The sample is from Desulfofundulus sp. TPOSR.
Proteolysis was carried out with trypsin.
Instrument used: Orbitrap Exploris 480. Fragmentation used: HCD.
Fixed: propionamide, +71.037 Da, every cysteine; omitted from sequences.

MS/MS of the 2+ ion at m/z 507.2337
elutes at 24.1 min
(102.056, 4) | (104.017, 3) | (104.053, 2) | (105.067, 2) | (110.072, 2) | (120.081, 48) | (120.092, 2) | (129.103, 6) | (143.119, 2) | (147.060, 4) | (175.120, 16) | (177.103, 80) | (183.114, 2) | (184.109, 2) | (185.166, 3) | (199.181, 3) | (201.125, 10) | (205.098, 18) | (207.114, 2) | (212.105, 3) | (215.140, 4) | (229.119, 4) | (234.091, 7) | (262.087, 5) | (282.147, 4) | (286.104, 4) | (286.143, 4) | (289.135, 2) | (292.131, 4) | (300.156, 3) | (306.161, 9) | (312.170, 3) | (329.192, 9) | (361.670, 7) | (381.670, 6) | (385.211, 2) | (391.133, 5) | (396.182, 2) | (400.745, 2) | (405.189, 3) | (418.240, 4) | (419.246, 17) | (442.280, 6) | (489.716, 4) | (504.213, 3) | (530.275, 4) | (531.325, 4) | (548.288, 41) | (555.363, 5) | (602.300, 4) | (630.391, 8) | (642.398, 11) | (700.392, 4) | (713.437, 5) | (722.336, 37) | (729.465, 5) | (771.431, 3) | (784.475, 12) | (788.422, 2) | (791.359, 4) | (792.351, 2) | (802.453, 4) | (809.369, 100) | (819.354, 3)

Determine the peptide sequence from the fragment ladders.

The precursor ion (m/z 507.2337, charge 2+) has a neutral mass of 1012.453 Da.

y ladder, starting at 19.018 for water plus a proton, read from the C-terminus:
y1 175.120: +156.102 = R
y2 306.161: +131.041 = M
y3 419.246: +113.085 = L/I
y4 548.288: +129.042 = E
y5 722.336: +174.048 = C(+71.04)
y6 809.369: +87.033 = S
Interval from the last y ion to the full peptide (MH+): 204.09 = possibly F + G

The b-ion series, read from the N-terminus, with a start of 1.007 (one proton):
b2 205.098: +204.091 = possibly F + G
b3 292.131: +87.033 = S

Reading, N- to C-terminus: [gap 204.091]SCELMR (unresolved stretches are given as masses). L is written for L/I.

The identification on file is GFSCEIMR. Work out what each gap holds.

Gap 204.091 -> GF (204.090)
The peptide's calculated mass is 1012.447 Da.

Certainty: 99%
Fragment assignments: 102.056: imm(E) | 104.053: imm(M) | 120.081: imm(F) | 175.120: y1 | 177.103: a2 | 205.098: b2 | 234.091: internal-SC-CO | 262.087: internal-SC | 289.135: y2-NH3 | 292.131: b3 | 306.161: y2 | 361.670: y5++ | 391.133: internal-SCE | 396.182: y6-H2O++ | 405.189: y6++ | 419.246: y3 | 504.213: internal-SCEI | 530.275: y4-H2O | 548.288: y4 | 722.336: y5 | 791.359: y6-H2O | 809.369: y6
Likely also present: ADVVVIGVSR (2+, m/z 507.80): 286.143: b3 | 385.211: b4 | 418.240: y4 | 531.325: y5 | 729.465: y7